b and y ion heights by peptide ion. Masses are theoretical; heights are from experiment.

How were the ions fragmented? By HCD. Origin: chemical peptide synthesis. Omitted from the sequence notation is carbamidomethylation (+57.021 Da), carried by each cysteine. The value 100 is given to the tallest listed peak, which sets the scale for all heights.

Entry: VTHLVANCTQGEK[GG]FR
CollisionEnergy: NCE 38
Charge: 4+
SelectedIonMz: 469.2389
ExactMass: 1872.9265
Mass;Relative %;Ion
750.39;100.0;y5
338.18;63.0;b3
451.27;60.0;b4
322.19;46.0;y2
564.33;40.0;y3
175.12;32.0;y1
878.45;31.0;y6
693.37;30.0;y4
550.33;23.0;b5
621.37;16.0;b6
979.50;16.0;y7
201.12;5.0;b2
347.19;5.0;y4 2+
375.70;4.0;y5 2+
735.41;4.0;b7
592.29;2.0;y14 3+
1139.53;2.0;y8
END

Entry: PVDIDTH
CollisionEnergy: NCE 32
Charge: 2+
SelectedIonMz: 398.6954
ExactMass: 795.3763
Mass;Relative %;Ion
156.08;100.0;y1
257.12;57.0;y2
600.26;33.0;y5
699.33;21.0;y6
312.16;20.0;b3
372.15;20.0;y3
197.13;16.0;b2
485.24;13.0;y4
540.27;5.0;b5
END

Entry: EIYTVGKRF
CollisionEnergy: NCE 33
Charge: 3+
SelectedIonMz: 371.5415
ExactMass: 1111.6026
Mass;Relative %;Ion
507.30;100.0;y4
606.37;64.4;y5
707.42;38.4;y6
354.21;21.9;y6 2+
303.69;16.4;y5 2+
435.75;12.3;y7 2+
166.09;8.2;y1
322.19;6.8;y2
254.16;5.5;y4 2+
450.28;5.5;y3
END

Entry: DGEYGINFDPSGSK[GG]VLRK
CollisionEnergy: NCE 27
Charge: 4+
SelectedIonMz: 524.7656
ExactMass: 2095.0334
Mass;Relative %;Ion
543.32;100.0;y9 2+
362.55;20.0;y9 3+
600.84;20.0;y10 2+
731.39;18.0;y12 2+
674.37;16.0;y11 2+
522.18;12.0;b5
302.10;9.0;b3
494.80;8.0;y8 2+
635.27;6.0;b6
173.06;4.0;b2
749.31;4.0;b7
451.28;3.0;y7 2+
525.63;3.0;y13 3+
147.11;2.0;y1
465.16;2.0;b4
816.45;2.0;y14 2+
901.56;2.0;y7
988.59;2.0;y8
1085.64;2.0;y9
400.89;1.0;y10 3+
515.37;1.0;y4
598.99;1.0;y15 3+
787.94;1.0;y13 2+
896.38;1.0;b8
END

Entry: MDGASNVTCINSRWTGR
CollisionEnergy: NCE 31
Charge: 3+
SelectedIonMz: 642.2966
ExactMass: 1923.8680
Mass;Relative %;Ion
775.88;100.0;y13 2+
839.91;93.0;y15 2+
897.42;84.0;y16 2+
625.81;64.0;y10 2+
732.36;37.0;y12 2+
675.34;27.0;y11 2+
304.10;21.0;b3
247.07;18.0;b2
811.40;16.0;y14 2+
575.28;11.0;y9 2+
375.13;4.0;b4
495.27;3.0;y8 2+
175.12;2.0;y1
438.73;2.0;y7 2+
519.27;2.0;y4
END

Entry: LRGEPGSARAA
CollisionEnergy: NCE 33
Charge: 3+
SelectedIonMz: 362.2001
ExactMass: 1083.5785
Mass;Relative %;Ion
456.26;100.0;b4
532.28;74.0;y6
475.26;69.0;y5
388.23;45.0;y4
315.17;22.0;y7 2+
317.19;19.0;y3
327.21;15.0;b3
270.19;14.0;b2
610.33;14.0;b6
277.16;7.0;b5 2+
629.34;7.0;y7
228.63;5.0;b4 2+
161.09;3.0;y2
164.11;2.0;b3 2+
305.67;2.0;b6 2+
408.20;2.0;y9 2+
END

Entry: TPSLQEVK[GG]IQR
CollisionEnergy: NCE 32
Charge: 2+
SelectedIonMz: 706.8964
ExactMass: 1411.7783
Mass;Relative %;Ion
1014.57;100.0;y7
886.51;79.0;y6
1214.69;61.0;y9
656.37;49.0;y10 2+
658.40;45.0;y4
1127.65;43.0;y8
757.47;42.0;y5
199.11;26.0;b2
286.14;23.0;b3
416.26;23.0;y3
997.53;22.0;b8
175.12;17.0;y1
399.22;13.0;b4
303.18;12.0;y2
499.27;12.0;b8 2+
527.28;7.0;b5
607.85;6.0;y9 2+
END

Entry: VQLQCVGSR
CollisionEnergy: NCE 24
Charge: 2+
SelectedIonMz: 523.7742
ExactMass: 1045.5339
Mass;Relative %;Ion
819.41;100.0;y7
228.13;63.0;b2
706.33;29.0;y6
578.27;19.0;y5
474.24;13.0;y8 2+
319.17;12.0;y3
341.22;11.0;b3
410.21;9.0;y7 2+
418.24;5.0;y4
469.28;3.0;b4
947.47;3.0;y8
175.12;2.0;y1
262.15;2.0;y2
629.31;2.0;b5
353.67;1.0;y6 2+
728.38;1.0;b6
END

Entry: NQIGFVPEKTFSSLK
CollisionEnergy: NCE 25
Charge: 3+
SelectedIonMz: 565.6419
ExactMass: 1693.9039
Mass;Relative %;Ion
670.37;100.0;y12 2+
726.91;95.0;y13 2+
243.11;47.0;b2
518.79;27.0;y9 2+
356.19;12.0;b3
568.32;11.0;y10 2+
1036.57;10.0;y9
641.86;6.0;y11 2+
147.11;3.0;y1
682.38;2.0;y6
790.94;2.0;y14 2+
659.35;1.0;b6
END

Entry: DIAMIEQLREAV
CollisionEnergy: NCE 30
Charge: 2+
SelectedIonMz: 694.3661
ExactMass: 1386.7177
Mass;Relative %;Ion
300.16;100.0;b3
844.45;57.0;y7
229.12;54.0;b2
957.54;42.0;y8
431.20;34.0;b4
474.27;22.0;y4
1088.58;22.0;y9
1159.61;20.0;y10
715.41;19.0;y6
587.35;17.0;y5
544.28;8.0;b5
118.09;6.0;y1
189.12;6.0;y2
1070.57;6.0;b9
479.27;3.0;y8 2+
535.79;3.0;b9 2+
600.31;3.0;b10 2+
673.32;3.0;b6
1199.61;3.0;b10
318.17;2.0;y3
544.79;2.0;y9 2+
580.31;2.0;y10 2+
801.38;2.0;b7
914.47;2.0;b8
1270.65;2.0;b11
END

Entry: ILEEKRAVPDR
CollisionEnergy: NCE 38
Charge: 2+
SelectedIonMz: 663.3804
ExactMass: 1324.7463
Mass;Relative %;Ion
175.12;100.0;y1
421.25;28.0;y7 2+
387.20;22.0;y3
1151.64;22.0;b10
227.18;17.0;b2
557.30;17.0;y5
485.78;13.0;y8 2+
486.27;10.0;y4
356.22;5.0;b3
606.84;5.0;y10 2+
939.56;5.0;b8
769.46;4.0;b6
550.30;3.0;y9 2+
840.49;3.0;b7
290.15;2.0;y2
357.21;2.0;y6 2+
713.41;2.0;y6
485.26;1.0;b4
END